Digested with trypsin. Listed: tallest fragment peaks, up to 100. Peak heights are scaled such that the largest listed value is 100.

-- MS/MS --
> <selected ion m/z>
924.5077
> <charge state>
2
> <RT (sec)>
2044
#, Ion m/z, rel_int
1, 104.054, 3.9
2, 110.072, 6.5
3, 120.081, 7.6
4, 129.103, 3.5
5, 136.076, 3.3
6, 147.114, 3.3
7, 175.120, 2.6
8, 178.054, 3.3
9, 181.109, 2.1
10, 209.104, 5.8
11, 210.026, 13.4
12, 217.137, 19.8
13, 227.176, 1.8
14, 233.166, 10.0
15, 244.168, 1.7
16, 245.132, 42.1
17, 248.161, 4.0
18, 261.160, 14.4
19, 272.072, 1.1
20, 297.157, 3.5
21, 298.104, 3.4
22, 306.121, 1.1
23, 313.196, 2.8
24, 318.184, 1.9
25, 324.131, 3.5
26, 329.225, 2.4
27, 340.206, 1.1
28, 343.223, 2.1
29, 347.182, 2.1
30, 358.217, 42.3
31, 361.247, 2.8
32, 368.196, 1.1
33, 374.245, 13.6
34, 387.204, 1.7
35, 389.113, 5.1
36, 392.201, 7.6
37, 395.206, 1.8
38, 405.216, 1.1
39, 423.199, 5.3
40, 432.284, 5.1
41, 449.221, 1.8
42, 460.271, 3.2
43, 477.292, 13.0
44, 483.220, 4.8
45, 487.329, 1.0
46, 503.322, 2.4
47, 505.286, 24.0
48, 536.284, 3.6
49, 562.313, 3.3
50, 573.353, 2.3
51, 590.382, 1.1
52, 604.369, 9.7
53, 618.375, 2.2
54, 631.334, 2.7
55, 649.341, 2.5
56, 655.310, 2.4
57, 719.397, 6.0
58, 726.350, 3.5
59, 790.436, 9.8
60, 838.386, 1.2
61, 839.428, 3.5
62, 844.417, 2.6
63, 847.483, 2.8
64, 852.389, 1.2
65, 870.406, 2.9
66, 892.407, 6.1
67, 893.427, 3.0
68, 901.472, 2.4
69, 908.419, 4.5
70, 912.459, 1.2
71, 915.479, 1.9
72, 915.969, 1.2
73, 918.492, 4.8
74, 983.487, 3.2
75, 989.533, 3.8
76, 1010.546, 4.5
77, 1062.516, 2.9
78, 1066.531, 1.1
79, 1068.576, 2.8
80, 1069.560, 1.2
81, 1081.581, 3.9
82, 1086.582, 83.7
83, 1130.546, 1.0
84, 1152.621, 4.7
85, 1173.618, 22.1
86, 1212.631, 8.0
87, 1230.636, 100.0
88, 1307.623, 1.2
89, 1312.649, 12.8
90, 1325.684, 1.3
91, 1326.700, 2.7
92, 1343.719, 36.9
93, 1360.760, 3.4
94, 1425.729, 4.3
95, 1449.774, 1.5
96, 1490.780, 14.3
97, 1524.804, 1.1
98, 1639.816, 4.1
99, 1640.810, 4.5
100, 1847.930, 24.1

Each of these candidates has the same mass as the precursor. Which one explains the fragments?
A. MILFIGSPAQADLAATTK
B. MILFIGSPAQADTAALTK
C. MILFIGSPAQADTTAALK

B, MILFIGSPAQADTAALTK.

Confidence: 0.90
Marked peaks: 147.114 = y1, 248.161 = y2, 361.247 = y3, 432.284 = y4, 503.322 = y5, 604.369 = y6, 719.397 = y7, 790.436 = y8, 918.492 = y9, 989.533 = y10, 1086.582 = y11, 1173.618 = y12, 1230.636 = y13, 1343.719 = y14, 1490.780 = y15, 245.132 = b2, 358.217 = b3, 505.286 = b4, 618.375 = b5, 129.103 = y1-H2O, 901.472 = y9-NH3, 1068.576 = y11-H2O, 1069.560 = y11-NH3, 1212.631 = y13-H2O, 1326.700 = y14-NH3, 340.206 = b3-H2O, 217.137 = a2, 477.292 = a4, 227.176 = int. IL, 233.166 = int. LF-CO, 261.160 = int. LF, 297.157 = int. PAQ, 318.184 = int. FIG, 368.196 = int. PAQA, 374.245 = int. ILF, 405.216 = int. FIGS, 483.220 = int. PAQAD, 487.329 = int. ILFI, 104.054 = imm. M, 120.081 = imm. F